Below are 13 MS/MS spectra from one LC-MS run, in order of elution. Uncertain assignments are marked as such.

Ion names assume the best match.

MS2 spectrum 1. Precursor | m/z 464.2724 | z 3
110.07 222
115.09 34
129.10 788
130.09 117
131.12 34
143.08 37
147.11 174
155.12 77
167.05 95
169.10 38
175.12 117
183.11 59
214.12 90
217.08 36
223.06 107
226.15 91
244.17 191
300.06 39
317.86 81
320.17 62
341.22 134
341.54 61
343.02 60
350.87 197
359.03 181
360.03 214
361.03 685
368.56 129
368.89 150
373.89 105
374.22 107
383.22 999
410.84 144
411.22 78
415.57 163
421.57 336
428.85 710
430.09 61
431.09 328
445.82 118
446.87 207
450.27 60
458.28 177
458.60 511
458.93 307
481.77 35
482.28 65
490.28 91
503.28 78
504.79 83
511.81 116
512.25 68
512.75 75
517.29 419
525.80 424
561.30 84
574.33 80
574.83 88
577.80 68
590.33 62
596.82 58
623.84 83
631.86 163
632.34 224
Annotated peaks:
| m/z | ion |
|---|---|
| 129.10 | y1-H2O+ |
| 130.09 | y1-NH3+ |
| 147.11 | y1+ |
| 226.15 | y2-H2O+ |
| 244.17 | y2+ |
| 341.22 | y3+ |
| 383.22 | b5-H2O++ |
| 458.60 | prec-NH3+++ |
| 481.77 | b7-NH3++ |
| 482.28 | internal-ERPV |
| 490.28 | b7++ |
| 517.29 | b8-NH3++ |
| 525.80 | b8++ |
| 574.33 | b9++ |
| 574.83 | b9++ isotope |
Top candidate: [+57.0215]-RRQERPVAPPK
Assignment confidence: 0.20
Not ruled out: RRQE[+57.0215]RPVAPPK (0.05); something else (0.75)

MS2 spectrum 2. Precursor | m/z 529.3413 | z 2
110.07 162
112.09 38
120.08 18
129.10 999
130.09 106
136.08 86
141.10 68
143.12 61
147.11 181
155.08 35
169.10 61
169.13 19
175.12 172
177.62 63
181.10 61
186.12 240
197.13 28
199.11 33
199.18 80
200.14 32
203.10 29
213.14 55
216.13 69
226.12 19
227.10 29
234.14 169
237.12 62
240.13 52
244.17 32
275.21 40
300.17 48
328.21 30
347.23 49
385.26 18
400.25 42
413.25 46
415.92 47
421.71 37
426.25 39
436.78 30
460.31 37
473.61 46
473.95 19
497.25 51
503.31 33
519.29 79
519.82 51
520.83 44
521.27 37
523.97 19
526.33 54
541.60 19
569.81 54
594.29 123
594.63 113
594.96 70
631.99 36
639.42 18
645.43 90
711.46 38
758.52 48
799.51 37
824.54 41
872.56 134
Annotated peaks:
| m/z | ion |
|---|---|
| 129.10 | y1-H2O+ |
| 130.09 | y1-NH3+ |
| 147.11 | y1+ |
| 169.10 | b2-NH3+ |
| 186.12 | b2+ |
| 216.13 | y2-H2O+ |
| 234.14 | y2+ |
| 300.17 | b3+ |
| 347.23 | y3+ |
| 385.26 | a4+ |
| 413.25 | b4+ |
| 436.78 | y7++ |
| 460.31 | y4+ |
| 520.83 | prec-NH3++ |
| 526.33 | internal-NIK[+57.0215]I |
| 645.43 | y5+ |
| 711.46 | b6+ |
| 758.52 | y6+ |
| 824.54 | b7+ |
| 872.56 | y7+ |
Top candidate: GKNIK[+57.0215]IISK
Assignment confidence: 0.90

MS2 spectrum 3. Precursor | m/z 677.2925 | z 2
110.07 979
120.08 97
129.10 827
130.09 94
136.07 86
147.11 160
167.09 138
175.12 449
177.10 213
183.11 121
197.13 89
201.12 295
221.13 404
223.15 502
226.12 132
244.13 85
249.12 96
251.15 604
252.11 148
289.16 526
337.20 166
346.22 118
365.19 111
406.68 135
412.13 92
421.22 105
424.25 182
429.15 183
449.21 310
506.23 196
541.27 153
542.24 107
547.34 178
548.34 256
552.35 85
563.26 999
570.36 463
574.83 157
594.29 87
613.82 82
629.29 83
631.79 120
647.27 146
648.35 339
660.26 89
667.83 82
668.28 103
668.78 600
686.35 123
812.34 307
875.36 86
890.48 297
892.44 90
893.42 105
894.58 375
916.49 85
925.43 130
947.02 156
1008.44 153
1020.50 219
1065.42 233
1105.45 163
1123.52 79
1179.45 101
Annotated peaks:
| m/z | ion |
|---|---|
| 110.07 | Imm-H |
| 175.12 | y1+ |
| 289.16 | y2+ |
| 406.68 | y6++ |
| 412.13 | b3-NH3+ |
| 429.15 | b3+ |
| 541.27 | y8++ |
| 542.24 | b4+ |
| 668.28 | prec-H2O++ |
| 668.78 | prec-NH3++ |
| 812.34 | y6+ |
| 925.43 | y7+ |
| 1065.42 | b8+ |
| 1179.45 | b9+ |
Top candidate: C[+39.9949]ERLPC[+57.0215]HENR
Assignment confidence: 0.65
Not ruled out: something else (0.35)

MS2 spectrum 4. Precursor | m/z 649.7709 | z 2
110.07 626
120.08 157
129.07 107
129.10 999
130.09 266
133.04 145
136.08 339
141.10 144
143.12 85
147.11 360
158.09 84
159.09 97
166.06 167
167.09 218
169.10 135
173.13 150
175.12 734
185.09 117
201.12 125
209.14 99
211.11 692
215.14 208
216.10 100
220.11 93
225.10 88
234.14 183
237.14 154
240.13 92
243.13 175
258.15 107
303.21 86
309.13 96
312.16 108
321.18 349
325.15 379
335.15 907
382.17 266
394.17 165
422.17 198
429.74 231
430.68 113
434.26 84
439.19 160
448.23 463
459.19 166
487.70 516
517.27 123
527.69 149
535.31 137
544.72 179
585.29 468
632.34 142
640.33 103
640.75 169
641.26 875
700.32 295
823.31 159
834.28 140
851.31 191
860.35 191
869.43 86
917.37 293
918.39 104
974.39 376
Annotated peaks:
| m/z | ion |
|---|---|
| 110.07 | Imm-H |
| 133.04 | Imm-C(cam) |
| 158.09 | y1-NH3+ |
| 175.12 | y1+ |
| 211.11 | b2+ |
| 325.15 | b3+ |
| 335.15 | y2+ |
| 382.17 | b4+ |
| 422.17 | b5-NH3+ |
| 430.68 | y6++ |
| 439.19 | b5+ |
| 448.23 | y3+ |
| 459.19 | y7++ |
| 487.70 | y8++ |
| 544.72 | y9++ |
| 585.29 | y4+ |
| 641.26 | prec-NH3++ |
| 700.32 | y5+ |
| 823.31 | a8+ |
| 834.28 | b8-NH3+ |
| 851.31 | b8+ |
| 860.35 | y6+ |
| 917.37 | y7+ |
| 974.39 | y8+ |
Top candidate: LN[-17.0265]NGGC[+57.0215]DHIC[+57.0215]R
Assignment confidence: 0.75
Not ruled out: something else (0.25)

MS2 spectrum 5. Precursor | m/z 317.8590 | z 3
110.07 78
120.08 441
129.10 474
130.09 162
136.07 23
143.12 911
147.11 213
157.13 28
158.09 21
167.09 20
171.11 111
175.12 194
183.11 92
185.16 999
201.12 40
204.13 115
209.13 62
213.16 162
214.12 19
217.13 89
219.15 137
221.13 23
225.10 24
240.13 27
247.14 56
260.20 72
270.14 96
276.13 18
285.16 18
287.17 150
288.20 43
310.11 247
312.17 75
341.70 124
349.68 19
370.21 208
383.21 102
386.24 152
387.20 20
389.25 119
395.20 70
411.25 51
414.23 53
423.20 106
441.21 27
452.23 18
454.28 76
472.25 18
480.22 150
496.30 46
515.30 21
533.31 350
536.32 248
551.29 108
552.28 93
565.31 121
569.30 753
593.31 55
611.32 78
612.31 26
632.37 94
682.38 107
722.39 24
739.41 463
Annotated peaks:
| m/z | ion |
|---|---|
| 110.07 | Imm-H |
| 129.10 | y1-H2O+ |
| 130.09 | y1-NH3+ |
| 143.12 | internal-IG-CO |
| 147.11 | y1+ |
| 171.11 | internal-IG |
| 185.16 | a2+ |
| 213.16 | b2+ |
| 260.20 | y2+ |
| 285.16 | y4++ |
| 310.11 | internal-DH[+57.0215] |
| 341.70 | y5++ |
| 370.21 | y6++ |
| 423.20 | internal-IDH[+57.0215] |
| 454.28 | y3+ |
| 480.22 | internal-GIDH[+57.0215] |
| 551.29 | y4-H2O+ |
| 569.30 | y4+ |
| 682.38 | y5+ |
| 739.41 | y6+ |
Top candidate: VIGIDH[+57.0215]IK
Assignment confidence: 0.75
Not ruled out: something else (0.25)

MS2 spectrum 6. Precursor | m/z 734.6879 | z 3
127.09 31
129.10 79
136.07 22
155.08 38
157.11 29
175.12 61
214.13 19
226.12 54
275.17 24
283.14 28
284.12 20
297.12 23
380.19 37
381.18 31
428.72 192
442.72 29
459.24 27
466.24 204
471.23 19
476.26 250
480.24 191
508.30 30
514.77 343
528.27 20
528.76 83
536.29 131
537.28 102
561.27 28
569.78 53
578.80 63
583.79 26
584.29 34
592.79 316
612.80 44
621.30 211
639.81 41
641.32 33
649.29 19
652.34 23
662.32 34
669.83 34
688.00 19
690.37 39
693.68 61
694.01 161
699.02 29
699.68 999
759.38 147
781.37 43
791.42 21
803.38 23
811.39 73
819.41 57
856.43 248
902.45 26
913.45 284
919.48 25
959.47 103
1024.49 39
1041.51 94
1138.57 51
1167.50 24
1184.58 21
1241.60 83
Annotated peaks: no assignments
Top candidate: unidentified

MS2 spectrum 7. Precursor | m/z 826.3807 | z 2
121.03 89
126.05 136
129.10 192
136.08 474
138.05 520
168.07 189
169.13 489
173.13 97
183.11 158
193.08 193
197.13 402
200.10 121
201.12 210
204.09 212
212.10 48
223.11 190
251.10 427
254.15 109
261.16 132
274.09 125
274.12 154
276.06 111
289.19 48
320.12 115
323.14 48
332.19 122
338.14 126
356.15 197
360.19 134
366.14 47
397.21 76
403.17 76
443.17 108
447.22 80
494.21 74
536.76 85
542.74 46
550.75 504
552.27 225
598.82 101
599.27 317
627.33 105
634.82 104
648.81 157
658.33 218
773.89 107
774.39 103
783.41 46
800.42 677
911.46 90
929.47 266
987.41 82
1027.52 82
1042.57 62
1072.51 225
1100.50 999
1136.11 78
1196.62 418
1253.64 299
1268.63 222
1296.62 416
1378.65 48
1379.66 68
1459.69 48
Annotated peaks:
| m/z | ion |
|---|---|
| 136.08 | Imm-Y |
| 193.08 | y2+ |
| 274.12 | b2+ |
| 338.14 | y3-H2O+ |
| 356.15 | y3+ |
| 360.19 | internal-PVY |
| 403.17 | b3+ |
| 443.17 | internal-PC[+57.0215]GQ |
| 447.22 | internal-PVYS |
| 550.75 | b9++ |
| 552.27 | y5+ |
| 599.27 | b10++ |
| 648.81 | b11++ |
| 658.33 | b5+ |
| 1072.51 | a9+ |
| 1100.50 | b9+ |
| 1268.63 | a11+ |
| 1296.62 | b11+ |
| 1378.65 | y12+ |
| 1379.66 | y12+ isotope |
| 1459.69 | b12+ |
Top candidate: IC[+57.0215]EVRPC[+57.0215]GQPVYSS
Assignment confidence: 0.99

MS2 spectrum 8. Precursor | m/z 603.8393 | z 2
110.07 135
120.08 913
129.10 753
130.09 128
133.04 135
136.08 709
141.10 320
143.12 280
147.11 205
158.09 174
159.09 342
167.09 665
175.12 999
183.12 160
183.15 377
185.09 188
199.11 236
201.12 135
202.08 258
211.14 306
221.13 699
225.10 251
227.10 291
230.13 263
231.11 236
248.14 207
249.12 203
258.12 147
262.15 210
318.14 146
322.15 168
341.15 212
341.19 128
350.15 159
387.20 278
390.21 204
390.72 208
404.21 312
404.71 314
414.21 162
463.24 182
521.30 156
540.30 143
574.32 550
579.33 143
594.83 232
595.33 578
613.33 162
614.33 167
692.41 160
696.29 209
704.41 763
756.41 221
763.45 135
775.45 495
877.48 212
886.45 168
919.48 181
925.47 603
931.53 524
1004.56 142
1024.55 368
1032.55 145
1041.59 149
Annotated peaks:
| m/z | ion |
|---|---|
| 120.08 | Imm-F |
| 136.08 | Imm-Y |
| 158.09 | y1-NH3+ |
| 175.12 | y1+ |
| 183.12 | b1+ |
| 579.33 | y4+ |
| 594.83 | prec-H2O++ |
| 595.33 | prec-NH3++ |
| 692.41 | y5+ |
| 756.41 | b6+ |
| 763.45 | y6+ |
| 877.48 | y7+ |
| 919.48 | b7+ |
| 1004.56 | a8+ |
| 1024.55 | y8+ |
| 1032.55 | b8+ |
Top candidate: [+26.0157]-RFNALQYLR
Assignment confidence: 0.80
Not ruled out: something else (0.20)

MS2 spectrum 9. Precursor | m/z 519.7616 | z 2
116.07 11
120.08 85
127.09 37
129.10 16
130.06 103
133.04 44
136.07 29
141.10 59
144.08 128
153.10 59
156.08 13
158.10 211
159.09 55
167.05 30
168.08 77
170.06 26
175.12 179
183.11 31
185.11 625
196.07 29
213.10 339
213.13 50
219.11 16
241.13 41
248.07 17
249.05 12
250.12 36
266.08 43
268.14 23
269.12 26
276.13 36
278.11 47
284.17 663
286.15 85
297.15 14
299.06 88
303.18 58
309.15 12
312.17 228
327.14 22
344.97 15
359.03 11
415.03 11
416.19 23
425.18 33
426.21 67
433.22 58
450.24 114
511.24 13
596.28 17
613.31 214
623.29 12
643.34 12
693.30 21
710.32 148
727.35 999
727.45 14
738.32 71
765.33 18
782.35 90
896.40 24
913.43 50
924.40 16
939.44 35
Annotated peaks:
| m/z | ion |
|---|---|
| 120.08 | Imm-F |
| 136.07 | Imm-Y |
| 159.09 | Imm-W |
| 175.12 | y1+ |
| 250.12 | internal-NY-CO |
| 276.13 | internal-FQ |
| 278.11 | internal-NY |
| 284.17 | a2+ |
| 286.15 | y2-NH3+ |
| 303.18 | y2+ |
| 312.17 | b2+ |
| 425.18 | internal-NYF |
| 426.21 | b3+ |
| 433.22 | y3-NH3+ |
| 450.24 | y3+ |
| 511.24 | prec-NH3++ |
| 596.28 | y4-NH3+ |
| 613.31 | y4+ |
| 710.32 | y5-NH3+ |
| 727.35 | y5+ |
| 896.40 | y6-NH3+ |
| 913.43 | y6+ |
Top candidate: [+26.0157]-VWNYFQR
Assignment confidence: 0.90

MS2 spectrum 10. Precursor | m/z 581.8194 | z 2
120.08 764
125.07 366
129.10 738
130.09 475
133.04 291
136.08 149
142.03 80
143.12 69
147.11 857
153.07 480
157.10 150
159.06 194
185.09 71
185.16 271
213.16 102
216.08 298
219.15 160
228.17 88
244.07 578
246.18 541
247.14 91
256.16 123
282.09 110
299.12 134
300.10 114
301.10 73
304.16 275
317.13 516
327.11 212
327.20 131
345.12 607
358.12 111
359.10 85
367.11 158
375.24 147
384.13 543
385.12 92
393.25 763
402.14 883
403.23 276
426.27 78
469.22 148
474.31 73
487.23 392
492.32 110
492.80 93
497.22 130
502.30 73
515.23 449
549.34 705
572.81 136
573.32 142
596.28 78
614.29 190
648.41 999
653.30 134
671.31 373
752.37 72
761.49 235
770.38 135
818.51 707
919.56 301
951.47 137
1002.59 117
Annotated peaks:
| m/z | ion |
|---|---|
| 120.08 | Imm-F |
| 129.10 | y1-H2O+ |
| 130.09 | y1-NH3+ |
| 133.04 | Imm-C(cam) |
| 147.11 | y1+ |
| 157.10 | internal-VG |
| 159.06 | a1+ |
| 185.16 | internal-IV-CO |
| 213.16 | internal-IV |
| 216.08 | a2+ |
| 219.15 | internal-VF-CO |
| 228.17 | y2-H2O+ |
| 244.07 | b2+ |
| 246.18 | y2+ |
| 247.14 | internal-VF |
| 256.16 | internal-VGV |
| 304.16 | internal-GVF |
| 317.13 | a3+ |
| 327.11 | b3-H2O+ |
| 327.20 | internal-GIVG |
| 345.12 | b3+ |
| 375.24 | y3-H2O+ |
| 384.13 | b4-H2O+ |
| 393.25 | y3+ |
| 402.14 | b4+ |
| 403.23 | internal-VGVF |
| 487.23 | a5+ |
| 492.32 | y4+ |
| 497.22 | b5-H2O+ |
| 515.23 | b5+ |
| 549.34 | y5+ |
| 572.81 | prec-H2O++ |
| 596.28 | b6-H2O+ |
| 614.29 | b6+ |
| 648.41 | y6+ |
| 653.30 | b7-H2O+ |
| 671.31 | b7+ |
| 752.37 | b8-H2O+ |
| 761.49 | y7+ |
| 770.38 | b8+ |
| 818.51 | y8+ |
| 919.56 | y9+ |
Top candidate: [+26.0157]-C[+57.0215]GTGIVGVFVK
Assignment confidence: 0.90

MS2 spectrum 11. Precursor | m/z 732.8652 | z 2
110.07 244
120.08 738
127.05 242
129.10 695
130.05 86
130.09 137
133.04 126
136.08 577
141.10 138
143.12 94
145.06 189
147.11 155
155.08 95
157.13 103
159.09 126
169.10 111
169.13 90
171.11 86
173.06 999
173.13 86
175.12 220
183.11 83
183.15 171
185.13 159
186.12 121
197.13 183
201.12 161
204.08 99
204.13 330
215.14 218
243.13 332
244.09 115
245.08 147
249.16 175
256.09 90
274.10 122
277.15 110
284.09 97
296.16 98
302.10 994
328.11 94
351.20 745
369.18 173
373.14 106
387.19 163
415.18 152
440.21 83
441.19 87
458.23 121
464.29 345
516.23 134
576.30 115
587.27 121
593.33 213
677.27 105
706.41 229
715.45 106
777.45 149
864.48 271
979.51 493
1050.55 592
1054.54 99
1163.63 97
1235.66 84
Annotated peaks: no assignments
Top candidate: no confident match

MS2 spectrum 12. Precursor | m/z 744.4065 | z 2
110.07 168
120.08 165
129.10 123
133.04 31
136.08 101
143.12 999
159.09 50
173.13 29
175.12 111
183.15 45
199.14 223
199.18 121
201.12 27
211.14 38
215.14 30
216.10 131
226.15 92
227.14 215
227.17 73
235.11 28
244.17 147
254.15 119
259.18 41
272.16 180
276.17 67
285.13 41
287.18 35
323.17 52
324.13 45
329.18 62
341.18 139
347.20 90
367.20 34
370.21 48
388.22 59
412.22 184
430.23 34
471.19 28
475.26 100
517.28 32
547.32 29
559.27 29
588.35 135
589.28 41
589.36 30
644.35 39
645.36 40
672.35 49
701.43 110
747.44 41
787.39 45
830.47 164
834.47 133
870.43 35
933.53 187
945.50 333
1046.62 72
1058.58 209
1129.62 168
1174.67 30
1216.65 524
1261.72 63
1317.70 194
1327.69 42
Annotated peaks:
| m/z | ion |
|---|---|
| 143.12 | a1+ |
| 175.12 | y1+ |
| 199.18 | internal-LL-CO |
| 227.17 | internal-LL |
| 244.17 | a2+ |
| 254.15 | b2-H2O+ |
| 272.16 | b2+ |
| 276.17 | y2+ |
| 341.18 | b3-H2O+ |
| 347.20 | y3+ |
| 412.22 | b4-H2O+ |
| 430.23 | b4+ |
| 475.26 | y4+ |
| 588.35 | y5+ |
| 701.43 | y6+ |
| 787.39 | b7+ |
| 830.47 | y7+ |
| 945.50 | y8+ |
| 1058.58 | y9+ |
| 1129.62 | y10+ |
| 1216.65 | y11+ |
| 1317.70 | y12+ |
Top candidate: [+57.0215]-LTSALDELLQATR
Assignment confidence: 0.85
Not ruled out: something else (0.15)

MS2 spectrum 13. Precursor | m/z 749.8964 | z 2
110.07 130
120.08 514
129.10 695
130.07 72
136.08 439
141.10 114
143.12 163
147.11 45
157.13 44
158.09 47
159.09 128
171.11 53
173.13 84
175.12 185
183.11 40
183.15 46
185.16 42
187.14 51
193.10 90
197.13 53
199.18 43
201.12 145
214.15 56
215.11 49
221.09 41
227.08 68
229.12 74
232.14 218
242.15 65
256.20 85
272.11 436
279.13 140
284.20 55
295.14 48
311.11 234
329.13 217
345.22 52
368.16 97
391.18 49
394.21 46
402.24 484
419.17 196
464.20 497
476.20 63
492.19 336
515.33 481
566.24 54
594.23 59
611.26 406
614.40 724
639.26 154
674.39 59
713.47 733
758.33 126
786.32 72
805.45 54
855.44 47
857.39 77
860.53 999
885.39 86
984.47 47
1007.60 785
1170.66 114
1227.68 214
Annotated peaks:
| m/z | ion |
|---|---|
| 120.08 | Imm-F |
| 136.08 | Imm-Y |
| 143.12 | internal-LG-CO |
| 158.09 | y1-NH3+ |
| 171.11 | internal-LG |
| 175.12 | y1+ |
| 193.10 | internal-GY-CO |
| 215.11 | y2-NH3+ |
| 221.09 | internal-GY |
| 232.14 | y2+ |
| 272.11 | b2+ |
| 284.20 | internal-LGI |
| 295.14 | internal-FF |
| 311.11 | b3-H2O+ |
| 329.13 | b3+ |
| 345.22 | y3+ |
| 368.16 | internal-GYF |
| 394.21 | internal-FFV |
| 402.24 | y4+ |
| 464.20 | a4+ |
| 492.19 | b4+ |
| 515.33 | y5+ |
| 611.26 | a5+ |
| 614.40 | y6+ |
| 639.26 | b5+ |
| 713.47 | y7+ |
| 860.53 | y8+ |
| 885.39 | b7+ |
| 984.47 | b8+ |
| 1007.60 | y9+ |
| 1170.66 | y10+ |
| 1227.68 | y11+ |
Top candidate: C[+39.9949]KGYFFVVLGIGR
Assignment confidence: 0.75
Not ruled out: something else (0.25)

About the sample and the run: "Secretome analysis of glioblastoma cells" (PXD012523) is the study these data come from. Sample origin: Homo sapiens. The study asks which proteins glioblastoma cells secrete under hypoxia in a PERK-dependent way. Conditioned serum-free media from LN308 cells were collected after 72 h under hypoxia or normoxia, with or without the PERK inhibitor GSK2606414, and analysed by label-free shotgun proteomics. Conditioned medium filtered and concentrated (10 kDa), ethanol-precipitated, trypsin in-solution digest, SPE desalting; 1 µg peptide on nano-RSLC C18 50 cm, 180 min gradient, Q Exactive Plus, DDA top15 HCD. Conditions of this sample: strain: LN308 glioblastoma cell line; material: conditioned medium (secretome); medium: serum-free DMEM; extract: ethanol-precipitated proteins, tryptic digest. enzyme=trypsin. The fragmentation method was HCD.